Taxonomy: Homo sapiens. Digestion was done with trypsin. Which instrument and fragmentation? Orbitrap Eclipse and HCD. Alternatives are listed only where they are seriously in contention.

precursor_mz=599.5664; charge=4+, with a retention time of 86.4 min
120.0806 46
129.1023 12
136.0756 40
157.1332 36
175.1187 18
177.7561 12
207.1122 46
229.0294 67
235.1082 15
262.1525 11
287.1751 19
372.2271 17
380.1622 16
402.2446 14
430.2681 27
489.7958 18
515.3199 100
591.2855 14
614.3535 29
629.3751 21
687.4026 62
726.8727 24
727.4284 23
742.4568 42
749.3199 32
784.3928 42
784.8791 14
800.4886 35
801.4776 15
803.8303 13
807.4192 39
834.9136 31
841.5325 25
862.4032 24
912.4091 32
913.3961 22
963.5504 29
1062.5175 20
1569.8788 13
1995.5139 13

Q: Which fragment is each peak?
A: 175.1187 y_1 +R, 402.2446 y_3 +VQ, 629.3751 y_5 +QV, 742.4568 y_6 +L, 841.5325 y_7 +V, 489.7958 y_8 2+ +H, 726.8727 y_12 2+, 784.3928 y_13 2+ +D, 834.9136 y_14 2+ +T, 614.3535 b_6, 727.4284 b_7 +L

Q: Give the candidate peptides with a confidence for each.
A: KLDLSGLTDDETEHVLQVVQR 99%